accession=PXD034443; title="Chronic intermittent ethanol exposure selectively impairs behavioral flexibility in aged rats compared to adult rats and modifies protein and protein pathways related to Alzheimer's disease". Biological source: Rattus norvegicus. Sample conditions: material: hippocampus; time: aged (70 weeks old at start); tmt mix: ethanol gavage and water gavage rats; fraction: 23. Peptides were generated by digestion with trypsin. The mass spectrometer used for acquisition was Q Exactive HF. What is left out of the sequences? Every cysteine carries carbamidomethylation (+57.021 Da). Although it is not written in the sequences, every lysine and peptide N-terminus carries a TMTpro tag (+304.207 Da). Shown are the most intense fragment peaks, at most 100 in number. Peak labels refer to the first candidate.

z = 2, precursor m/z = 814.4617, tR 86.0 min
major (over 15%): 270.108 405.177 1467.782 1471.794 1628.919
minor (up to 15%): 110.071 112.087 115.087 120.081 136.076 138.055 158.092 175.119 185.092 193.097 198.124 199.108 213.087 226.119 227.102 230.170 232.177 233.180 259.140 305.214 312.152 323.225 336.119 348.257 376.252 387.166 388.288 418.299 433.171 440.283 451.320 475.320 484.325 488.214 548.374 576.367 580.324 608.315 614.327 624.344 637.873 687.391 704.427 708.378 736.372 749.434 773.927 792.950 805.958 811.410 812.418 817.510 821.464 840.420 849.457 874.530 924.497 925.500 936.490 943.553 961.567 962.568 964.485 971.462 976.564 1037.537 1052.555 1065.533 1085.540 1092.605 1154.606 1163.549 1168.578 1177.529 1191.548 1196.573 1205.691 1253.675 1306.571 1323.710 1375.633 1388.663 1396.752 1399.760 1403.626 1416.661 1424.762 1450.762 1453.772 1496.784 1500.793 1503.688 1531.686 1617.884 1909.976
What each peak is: 175.12: y1 +R; 811.41: y7; 924.50: y8 +L; 1052.56: y9 +Q; 376.25: b1 +A; 475.32: b2 +V; 576.37: b3 +T; 704.43: b4 +Q; 817.51: b5 +L; 874.53: b6 +G; 961.57: b7 +S; 1092.61: b8 +M; 1205.69: b9 +L; 158.09: y1-NH3; 259.14: y2-NH3; 943.55: b7-H2O; 348.26: a1; 548.37: a3; 112.09: Imm-R-NH3; 120.08: Imm-F; 305.21: cleaved tag
Putative peptide: AVTQLGSMLFTR (fairly confident)
Precursor mass error: +0.0 ppm | Explained intensity: 12% | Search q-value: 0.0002 | Organism: Rattus norvegicus | Observed mass: 1626.909 Da | Stretches of unproven order: F10-T11